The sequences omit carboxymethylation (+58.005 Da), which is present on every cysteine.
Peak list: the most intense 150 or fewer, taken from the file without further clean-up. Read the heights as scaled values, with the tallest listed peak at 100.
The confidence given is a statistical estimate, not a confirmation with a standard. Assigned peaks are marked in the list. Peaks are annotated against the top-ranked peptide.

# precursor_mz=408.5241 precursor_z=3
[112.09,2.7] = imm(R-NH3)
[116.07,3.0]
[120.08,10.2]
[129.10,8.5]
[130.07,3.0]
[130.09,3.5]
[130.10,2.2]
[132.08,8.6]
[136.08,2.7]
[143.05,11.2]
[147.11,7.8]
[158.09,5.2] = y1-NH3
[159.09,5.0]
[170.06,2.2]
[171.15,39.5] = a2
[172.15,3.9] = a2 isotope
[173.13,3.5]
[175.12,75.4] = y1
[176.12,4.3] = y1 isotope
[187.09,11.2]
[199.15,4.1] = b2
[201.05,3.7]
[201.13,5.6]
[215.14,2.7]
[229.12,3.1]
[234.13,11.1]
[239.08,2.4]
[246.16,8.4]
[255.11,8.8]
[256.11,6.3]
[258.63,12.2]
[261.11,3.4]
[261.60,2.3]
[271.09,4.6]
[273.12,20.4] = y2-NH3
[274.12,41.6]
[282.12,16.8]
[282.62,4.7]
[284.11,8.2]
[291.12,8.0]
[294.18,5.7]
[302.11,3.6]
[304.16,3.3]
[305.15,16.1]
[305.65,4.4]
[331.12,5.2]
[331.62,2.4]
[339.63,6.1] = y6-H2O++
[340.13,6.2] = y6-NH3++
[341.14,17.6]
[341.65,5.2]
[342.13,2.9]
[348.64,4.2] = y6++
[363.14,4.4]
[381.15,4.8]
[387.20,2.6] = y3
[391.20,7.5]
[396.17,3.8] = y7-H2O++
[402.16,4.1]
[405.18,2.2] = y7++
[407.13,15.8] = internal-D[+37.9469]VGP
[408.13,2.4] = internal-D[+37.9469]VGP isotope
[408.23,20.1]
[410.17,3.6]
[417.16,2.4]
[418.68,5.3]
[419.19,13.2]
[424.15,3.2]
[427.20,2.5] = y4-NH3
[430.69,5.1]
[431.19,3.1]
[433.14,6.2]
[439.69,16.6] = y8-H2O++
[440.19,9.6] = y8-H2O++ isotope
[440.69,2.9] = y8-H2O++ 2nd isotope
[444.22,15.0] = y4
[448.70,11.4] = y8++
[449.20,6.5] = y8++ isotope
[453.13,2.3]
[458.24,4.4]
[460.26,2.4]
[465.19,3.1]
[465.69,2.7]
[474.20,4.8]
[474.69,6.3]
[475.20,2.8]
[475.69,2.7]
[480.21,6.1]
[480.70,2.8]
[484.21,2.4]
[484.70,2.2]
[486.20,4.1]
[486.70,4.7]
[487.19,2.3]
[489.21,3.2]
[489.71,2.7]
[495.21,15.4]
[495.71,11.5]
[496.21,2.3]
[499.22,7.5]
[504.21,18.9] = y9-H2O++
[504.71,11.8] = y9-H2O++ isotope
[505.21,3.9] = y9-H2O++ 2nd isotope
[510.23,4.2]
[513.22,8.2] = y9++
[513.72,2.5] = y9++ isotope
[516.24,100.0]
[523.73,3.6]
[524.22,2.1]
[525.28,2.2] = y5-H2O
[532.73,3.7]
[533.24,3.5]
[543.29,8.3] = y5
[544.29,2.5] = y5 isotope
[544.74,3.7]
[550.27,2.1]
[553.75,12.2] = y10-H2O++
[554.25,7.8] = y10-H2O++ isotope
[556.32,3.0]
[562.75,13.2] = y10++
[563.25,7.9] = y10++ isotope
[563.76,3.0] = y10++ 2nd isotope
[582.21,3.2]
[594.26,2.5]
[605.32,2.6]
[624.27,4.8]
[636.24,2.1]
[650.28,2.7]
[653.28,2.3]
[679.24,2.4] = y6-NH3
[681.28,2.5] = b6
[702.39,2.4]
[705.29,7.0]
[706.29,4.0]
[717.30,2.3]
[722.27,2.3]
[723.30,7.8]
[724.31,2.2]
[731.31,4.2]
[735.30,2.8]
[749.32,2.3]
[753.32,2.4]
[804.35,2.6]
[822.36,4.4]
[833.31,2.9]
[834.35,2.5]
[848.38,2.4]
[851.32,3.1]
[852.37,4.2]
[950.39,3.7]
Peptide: VVESLDVGPDR with a calcium ion in place of two protons (+37.947 Da) (unlocalised)
Confidence in the match: very likely, 90%

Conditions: Origin (species): Sus scrofa. Experimental condition: material: vocal fold; treatment: decellularized. Proteins were cut into peptides with trypsin. Acquisition was done on Orbitrap Fusion.